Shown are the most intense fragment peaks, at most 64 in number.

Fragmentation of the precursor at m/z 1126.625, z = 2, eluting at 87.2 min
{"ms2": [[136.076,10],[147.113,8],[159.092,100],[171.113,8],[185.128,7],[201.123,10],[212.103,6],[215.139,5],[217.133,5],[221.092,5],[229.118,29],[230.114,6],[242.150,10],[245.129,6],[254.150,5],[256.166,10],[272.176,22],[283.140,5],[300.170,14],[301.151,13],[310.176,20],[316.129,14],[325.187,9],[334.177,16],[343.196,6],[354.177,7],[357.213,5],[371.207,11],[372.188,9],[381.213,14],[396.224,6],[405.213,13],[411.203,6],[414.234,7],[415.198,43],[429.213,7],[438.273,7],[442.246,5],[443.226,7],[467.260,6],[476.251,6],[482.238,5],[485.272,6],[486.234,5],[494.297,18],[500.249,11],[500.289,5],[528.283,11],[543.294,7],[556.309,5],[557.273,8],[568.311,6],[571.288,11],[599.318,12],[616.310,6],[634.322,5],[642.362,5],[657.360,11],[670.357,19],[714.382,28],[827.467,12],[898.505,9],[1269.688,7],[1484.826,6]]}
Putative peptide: VEWIAAVTIAAGTAAIGYLAYK (99%)
PTMs: none
Chemical formula: C107H166N24O29
Calculated mass: 2251.2253 Da
Taxon: Homo sapiens
Precursor neutral mass: 2251.235 Da
Identified fragments:
mz,ion
159.092,imm. W
415.198,b(3)
229.118,b(2)
714.382,y(6)
272.176,int. WI-CO
310.176,y(2)
670.357,b(6)
494.297,y(4)
334.177,int. IGY
316.129,int. EW
381.213,y(3)
300.170,int. WI
405.213,int. AIGY
301.151,int. AAGT
827.467,y(7)
599.318,b(5)
528.283,b(4)
657.360,y(5)
500.249,int. EWIA
371.207,int. WIA
136.076,imm. Y
242.150,int. AAV
256.166,int. IAA
201.123,a(2)
898.505,y(8)
147.113,y(1)
171.113,int. AV
1269.688,y(13)
185.128,int. IA
429.213,int. EWI
411.203,int. EWI-H2O
230.114,int. AGT
343.196,int. AAVT
212.103,int. AGT-H2O
442.246,int. WIAA
500.289,a(4)
642.362,a(6)
221.092,int. GY
357.213,int. TIAA
215.139,int. TI

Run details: Organism: Homo sapiens. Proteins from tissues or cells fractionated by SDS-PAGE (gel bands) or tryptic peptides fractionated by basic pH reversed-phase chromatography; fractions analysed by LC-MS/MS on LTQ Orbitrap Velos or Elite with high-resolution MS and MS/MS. The sample: clinical group: histologically normal; time: fetal; material: gut; extract: SDS-PAGE gel protein fractionation; method: gel fractionation, LTQ Orbitrap Velos; fraction: 01. Digested with trypsin. Fragmented using HCD.